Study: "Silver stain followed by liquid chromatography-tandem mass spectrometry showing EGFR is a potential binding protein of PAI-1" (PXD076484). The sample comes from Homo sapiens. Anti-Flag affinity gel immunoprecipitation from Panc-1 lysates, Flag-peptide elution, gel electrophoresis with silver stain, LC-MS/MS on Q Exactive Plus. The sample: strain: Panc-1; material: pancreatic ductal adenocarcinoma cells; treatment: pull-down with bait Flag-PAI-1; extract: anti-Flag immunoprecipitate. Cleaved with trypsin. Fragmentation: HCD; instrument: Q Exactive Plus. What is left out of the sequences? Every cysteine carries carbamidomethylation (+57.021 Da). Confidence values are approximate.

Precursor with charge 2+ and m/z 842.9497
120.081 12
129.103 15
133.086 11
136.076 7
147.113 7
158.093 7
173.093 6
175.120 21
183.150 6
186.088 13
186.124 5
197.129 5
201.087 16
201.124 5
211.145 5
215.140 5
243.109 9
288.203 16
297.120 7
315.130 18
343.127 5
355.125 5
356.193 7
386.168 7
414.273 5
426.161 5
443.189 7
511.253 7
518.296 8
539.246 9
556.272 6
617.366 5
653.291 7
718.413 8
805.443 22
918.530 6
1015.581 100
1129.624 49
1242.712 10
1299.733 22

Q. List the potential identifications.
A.
* AENAGLNPISTVTELR [0.99]

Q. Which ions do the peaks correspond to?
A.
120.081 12 ?
129.103 15 ?
133.086 11 ?
136.076 7 ?
147.113 7 ?
158.093 7 y1-NH3
173.093 6 a2
175.120 21 y1
183.150 6 internal PI-CO
186.088 13 internal NA
186.124 5 ?
197.129 5 ?
201.087 16 b2
201.124 5 internal IS
211.145 5 internal PI
215.140 5 ?
243.109 9 internal NAG
288.203 16 y2
297.120 7 b3-H2O
315.130 18 b3
343.127 5 ?
355.125 5 ?
356.193 7 internal NAGL
386.168 7 b4
414.273 5 ?
426.161 5 b5-NH3
443.189 7 b5
511.253 7 ?
518.296 8 y4
539.246 9 b6-NH3
556.272 6 b6
617.366 5 y5
653.291 7 b7-NH3
718.413 8 y6
805.443 22 y7
918.530 6 y8
1015.581 100 y9
1129.624 49 y10
1242.712 10 y11
1299.733 22 y12

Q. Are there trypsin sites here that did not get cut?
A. There are none.

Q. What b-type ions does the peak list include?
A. b2, b3, b4, b5 and b6.